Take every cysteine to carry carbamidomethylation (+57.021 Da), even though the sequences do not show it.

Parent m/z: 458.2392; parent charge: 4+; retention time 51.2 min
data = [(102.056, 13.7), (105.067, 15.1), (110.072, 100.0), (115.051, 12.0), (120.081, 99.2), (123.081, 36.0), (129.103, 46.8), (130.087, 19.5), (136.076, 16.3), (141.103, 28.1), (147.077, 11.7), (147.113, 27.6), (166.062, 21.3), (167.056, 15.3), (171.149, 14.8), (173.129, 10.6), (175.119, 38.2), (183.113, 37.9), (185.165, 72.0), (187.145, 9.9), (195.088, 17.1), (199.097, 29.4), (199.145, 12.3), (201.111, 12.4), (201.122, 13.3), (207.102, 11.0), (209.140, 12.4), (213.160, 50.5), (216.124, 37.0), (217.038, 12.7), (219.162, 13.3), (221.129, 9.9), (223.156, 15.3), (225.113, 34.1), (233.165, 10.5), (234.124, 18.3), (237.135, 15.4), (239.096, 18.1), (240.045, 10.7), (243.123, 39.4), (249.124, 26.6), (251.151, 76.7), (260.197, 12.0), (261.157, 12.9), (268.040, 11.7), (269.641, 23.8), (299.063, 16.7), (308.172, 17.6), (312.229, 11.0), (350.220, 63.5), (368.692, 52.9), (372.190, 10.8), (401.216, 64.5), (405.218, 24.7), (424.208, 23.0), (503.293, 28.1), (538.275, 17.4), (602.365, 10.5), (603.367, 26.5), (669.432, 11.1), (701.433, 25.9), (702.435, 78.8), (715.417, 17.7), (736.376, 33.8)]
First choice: LHVPEK[GG]FEPTHPER
Match confidence: fairly confident
Formula: C82H124N24O24; Precursor error: +3.1 ppm; Share of listed intensity explained: 37%; Species: Homo sapiens; Neutral mass: 1828.928 Da
Peaks accounted for:
mz,ion
175.119,y1
401.216,y3
201.111,y3^2
538.275,y4
269.641,y4^2
736.376,y6
368.692,y6^2
251.151,b2
350.220,b3
424.208,y7-18^2
223.156,a2
102.056,imm(E)
110.072,imm(H)
120.081,imm(F)

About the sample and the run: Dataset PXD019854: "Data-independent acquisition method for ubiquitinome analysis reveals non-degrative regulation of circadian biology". Species sampled: Homo sapiens. The sample: strain: U2OS; material: cells; treatment: MG132 (proteasome inhibitor); dose: 10 µM; time: 4 h; medium: DMEM with 10% fetal bovine serum; extract: diGly (K-ε-GG) antibody enrichment; fraction: pool P1. Proteins were digested with trypsin. The instrument in this experiment was Q Exactive; ions were fragmented by HCD.